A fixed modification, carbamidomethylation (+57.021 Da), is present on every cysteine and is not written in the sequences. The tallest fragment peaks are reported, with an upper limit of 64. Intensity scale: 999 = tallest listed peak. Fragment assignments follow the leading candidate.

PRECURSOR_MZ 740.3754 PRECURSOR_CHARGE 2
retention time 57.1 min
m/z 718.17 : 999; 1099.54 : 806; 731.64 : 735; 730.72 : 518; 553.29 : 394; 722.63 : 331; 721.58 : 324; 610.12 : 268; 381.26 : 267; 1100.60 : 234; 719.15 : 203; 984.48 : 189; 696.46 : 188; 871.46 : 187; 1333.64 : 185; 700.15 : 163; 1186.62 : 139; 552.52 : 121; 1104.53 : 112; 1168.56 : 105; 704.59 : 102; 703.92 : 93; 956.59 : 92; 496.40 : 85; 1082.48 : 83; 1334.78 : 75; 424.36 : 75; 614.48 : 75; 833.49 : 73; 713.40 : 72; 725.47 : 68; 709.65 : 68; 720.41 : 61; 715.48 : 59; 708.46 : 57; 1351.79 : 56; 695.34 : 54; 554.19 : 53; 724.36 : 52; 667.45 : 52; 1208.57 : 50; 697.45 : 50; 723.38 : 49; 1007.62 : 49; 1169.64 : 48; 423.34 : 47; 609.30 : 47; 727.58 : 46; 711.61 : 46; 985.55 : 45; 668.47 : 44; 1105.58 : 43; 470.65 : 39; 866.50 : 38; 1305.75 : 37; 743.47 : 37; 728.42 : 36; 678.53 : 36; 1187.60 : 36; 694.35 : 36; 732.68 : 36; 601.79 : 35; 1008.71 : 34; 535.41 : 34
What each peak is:
mz,ion
381.26,y3 +SFK
496.40,y4 +D
609.30,y5 +I
866.50,y7 +EQ
1208.57,y10 +ITQ
614.48,b5
743.47,b6 +E
871.46,b7 +Q
984.48,b8 +I
1099.54,b9 +D
1186.62,b10 +S
1333.64,b11 +F
720.41,y6-NH3
725.47,b6-H2O
1082.48,b9-NH3
1168.56,b10-H2O
715.48,a6
956.59,a8
731.64,precursor-H2O++
985.55,b8 M+1
1100.60,b9 M+1
1187.60,b10 M+1
1334.78,b11 M+1
Top hit: RDITQEQIDSFK
Confidence in the match: confident
Not ruled out: n/a
Modifications: none
Theoretical neutral mass: 1478.7365 Da
Mass error: -0.2 ppm
Intensity explained: 42%
Bonds covered: 8 of 11
Taxon: Saccharomyces cerevisiae
Neutral mass: 1478.736 Da

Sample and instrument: The sample was taken from Saccharomyces cerevisiae. Sample details: material: mother cells; treatment: alpha-factor synchronization; time: one cell cycle after G1 release; fraction: fraction 4. Digestion was done with trypsin. Measured on LTQ Orbitrap. Expect fragment mass errors of up to 0.5 m/z.